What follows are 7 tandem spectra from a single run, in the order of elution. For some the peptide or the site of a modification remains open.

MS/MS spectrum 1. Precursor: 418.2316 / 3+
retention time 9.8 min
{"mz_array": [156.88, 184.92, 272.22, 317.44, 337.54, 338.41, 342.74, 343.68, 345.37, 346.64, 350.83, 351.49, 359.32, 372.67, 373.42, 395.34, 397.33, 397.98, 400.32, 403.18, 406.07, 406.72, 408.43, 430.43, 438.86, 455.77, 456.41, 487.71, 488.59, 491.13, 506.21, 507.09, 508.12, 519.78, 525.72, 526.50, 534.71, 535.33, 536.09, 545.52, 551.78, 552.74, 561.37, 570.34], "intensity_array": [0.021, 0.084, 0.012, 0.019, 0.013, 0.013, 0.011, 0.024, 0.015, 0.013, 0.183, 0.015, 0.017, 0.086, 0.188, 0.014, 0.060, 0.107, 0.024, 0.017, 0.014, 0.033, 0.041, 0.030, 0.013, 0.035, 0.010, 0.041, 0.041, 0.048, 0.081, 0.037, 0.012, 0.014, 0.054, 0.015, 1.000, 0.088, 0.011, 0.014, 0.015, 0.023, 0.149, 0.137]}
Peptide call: LSAASHQQALAR 90%
Fragment ions: 570.34 [y11 2+], 561.37 [y11-H2O 2+]

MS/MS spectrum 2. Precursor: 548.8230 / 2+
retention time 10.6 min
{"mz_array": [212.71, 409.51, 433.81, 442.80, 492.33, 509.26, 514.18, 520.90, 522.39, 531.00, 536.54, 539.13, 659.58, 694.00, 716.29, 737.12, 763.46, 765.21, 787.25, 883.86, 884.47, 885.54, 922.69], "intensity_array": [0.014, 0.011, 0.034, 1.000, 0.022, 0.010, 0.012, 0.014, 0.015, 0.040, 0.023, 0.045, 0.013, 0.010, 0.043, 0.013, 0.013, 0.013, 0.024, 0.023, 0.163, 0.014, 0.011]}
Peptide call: LVPAGPADKTK 95%
Fragment ions: 716.29 [y7], 787.25 [y8], 884.47 [y9], 442.80 [y9 2+], 492.33 [y10 2+], 433.81 [y9-H2O 2+], 885.54 [y9 isotope]

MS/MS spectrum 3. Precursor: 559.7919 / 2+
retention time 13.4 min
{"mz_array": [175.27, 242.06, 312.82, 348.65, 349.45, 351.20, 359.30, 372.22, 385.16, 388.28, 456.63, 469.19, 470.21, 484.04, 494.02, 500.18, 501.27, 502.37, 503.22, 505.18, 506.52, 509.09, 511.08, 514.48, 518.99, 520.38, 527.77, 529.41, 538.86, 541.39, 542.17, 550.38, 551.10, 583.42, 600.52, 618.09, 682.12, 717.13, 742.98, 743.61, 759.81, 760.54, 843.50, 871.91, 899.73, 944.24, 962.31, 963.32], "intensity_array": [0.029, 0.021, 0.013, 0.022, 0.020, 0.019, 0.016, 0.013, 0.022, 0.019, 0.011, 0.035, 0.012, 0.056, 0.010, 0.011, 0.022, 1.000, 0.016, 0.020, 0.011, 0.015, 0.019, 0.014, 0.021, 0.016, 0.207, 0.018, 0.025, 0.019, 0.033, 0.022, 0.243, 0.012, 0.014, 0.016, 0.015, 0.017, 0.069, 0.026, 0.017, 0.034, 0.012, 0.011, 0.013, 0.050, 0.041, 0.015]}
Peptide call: DSGVC[+57.0215]VVARR 90%
Fragment ions: 502.37 [y9 2+], 518.99 [b5], 944.24 [b9], 385.16 [y3-NH3], 242.06 [b3-H2O]

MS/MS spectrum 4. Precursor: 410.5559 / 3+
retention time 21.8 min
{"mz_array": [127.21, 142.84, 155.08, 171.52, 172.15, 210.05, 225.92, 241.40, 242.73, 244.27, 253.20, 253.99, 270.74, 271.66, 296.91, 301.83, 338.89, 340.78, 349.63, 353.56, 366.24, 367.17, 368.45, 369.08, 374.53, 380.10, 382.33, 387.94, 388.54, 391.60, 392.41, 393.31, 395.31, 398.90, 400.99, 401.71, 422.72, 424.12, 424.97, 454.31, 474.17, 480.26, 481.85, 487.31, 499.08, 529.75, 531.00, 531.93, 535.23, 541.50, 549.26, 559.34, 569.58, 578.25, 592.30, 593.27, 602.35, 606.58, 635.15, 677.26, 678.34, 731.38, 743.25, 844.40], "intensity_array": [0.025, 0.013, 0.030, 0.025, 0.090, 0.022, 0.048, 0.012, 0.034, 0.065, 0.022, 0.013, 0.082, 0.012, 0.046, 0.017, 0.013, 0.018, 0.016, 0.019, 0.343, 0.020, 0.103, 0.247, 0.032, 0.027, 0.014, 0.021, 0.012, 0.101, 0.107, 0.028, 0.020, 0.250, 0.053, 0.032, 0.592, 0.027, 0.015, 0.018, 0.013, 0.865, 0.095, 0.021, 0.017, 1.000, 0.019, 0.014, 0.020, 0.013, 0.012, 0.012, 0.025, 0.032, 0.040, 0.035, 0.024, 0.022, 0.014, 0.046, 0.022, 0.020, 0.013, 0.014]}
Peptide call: GNVDIEDLRAK 99%
Fragment ions: 487.31 [y4], 244.27 [y4 2+], 602.35 [y5], 366.24 [y6 2+], 422.72 [y7 2+], 480.26 [y8 2+], 529.75 [y9 2+], 391.60 [y10 3+], 172.15 [b2], 155.08 [b2-NH3], 253.20 [b3-H2O], 369.08 [b4-NH3]

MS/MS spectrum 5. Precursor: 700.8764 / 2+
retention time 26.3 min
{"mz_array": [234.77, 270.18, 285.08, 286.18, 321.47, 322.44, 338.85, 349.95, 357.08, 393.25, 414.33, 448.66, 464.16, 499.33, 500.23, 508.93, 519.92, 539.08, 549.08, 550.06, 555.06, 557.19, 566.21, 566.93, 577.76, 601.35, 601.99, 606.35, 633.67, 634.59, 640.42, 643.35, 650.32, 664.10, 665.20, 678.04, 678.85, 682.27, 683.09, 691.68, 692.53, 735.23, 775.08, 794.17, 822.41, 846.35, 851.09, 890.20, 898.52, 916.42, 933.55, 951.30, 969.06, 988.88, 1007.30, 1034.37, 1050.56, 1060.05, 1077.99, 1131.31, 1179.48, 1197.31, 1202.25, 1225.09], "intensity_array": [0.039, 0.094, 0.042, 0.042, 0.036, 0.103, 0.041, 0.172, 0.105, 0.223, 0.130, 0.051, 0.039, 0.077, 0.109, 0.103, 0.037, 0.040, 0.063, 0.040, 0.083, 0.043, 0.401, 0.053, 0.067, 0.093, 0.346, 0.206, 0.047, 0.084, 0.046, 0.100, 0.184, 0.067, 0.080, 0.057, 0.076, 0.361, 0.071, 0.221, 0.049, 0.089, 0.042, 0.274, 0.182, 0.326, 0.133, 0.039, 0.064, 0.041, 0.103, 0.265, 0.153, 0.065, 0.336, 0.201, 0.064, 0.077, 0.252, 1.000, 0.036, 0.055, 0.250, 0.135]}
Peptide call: unassigned

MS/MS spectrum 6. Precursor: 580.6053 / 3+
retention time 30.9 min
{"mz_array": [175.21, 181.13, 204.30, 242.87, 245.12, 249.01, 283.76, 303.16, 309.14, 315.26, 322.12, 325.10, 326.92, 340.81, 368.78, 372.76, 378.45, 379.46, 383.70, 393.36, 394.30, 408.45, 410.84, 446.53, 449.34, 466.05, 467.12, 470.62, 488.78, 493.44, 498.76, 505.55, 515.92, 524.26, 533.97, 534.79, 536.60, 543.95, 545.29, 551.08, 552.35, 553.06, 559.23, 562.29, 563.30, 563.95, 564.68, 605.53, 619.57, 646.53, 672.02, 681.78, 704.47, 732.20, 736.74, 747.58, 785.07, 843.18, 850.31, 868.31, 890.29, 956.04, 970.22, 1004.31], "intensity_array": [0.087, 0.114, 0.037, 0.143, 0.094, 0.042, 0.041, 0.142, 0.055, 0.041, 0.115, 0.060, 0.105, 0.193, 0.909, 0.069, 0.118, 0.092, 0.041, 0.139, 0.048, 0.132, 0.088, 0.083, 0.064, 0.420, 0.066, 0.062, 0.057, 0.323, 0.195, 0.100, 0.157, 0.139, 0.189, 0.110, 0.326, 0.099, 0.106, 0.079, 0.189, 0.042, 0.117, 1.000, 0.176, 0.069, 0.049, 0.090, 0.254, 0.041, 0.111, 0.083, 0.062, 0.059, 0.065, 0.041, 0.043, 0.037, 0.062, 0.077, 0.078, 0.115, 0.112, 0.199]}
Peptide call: LYEPEEENPM[+15.9949]LGFR 95%
Fragment ions: 175.21 [y1], 322.12 [y2], 368.78 [y6 2+], 850.31 [y7], 619.57 [y10 2+], 890.29 [b7], 1004.31 [b8], 681.78 [b11 2+], 249.01 [a2]

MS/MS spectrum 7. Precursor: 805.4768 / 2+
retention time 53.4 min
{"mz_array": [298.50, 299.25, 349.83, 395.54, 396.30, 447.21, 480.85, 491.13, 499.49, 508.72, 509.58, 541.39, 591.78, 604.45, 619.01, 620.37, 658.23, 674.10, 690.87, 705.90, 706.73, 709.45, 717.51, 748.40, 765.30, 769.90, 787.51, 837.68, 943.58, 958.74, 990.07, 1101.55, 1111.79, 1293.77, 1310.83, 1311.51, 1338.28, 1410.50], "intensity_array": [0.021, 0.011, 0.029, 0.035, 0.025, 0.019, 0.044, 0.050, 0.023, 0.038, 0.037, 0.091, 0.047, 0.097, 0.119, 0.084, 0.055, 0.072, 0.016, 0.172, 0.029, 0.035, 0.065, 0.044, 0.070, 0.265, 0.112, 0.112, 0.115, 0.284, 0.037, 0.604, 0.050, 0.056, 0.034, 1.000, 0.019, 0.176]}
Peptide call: AQVPIPVAAFLLNEK 60%
Fragment ions: 1101.55 [y10], 1311.51 [y12], 1410.50 [y13], 705.90 [y13 2+], 769.90 [y14 2+], 299.25 [b3], 1293.77 [y12-H2O], 491.13 [b5-H2O], 748.40 [a8]

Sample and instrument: The protein sample was treated with trypsin for digestion. Precursors were fragmented using CID; instrument: LTQ Orbitrap. The fragment scans are low resolution (about ±0.5 m/z).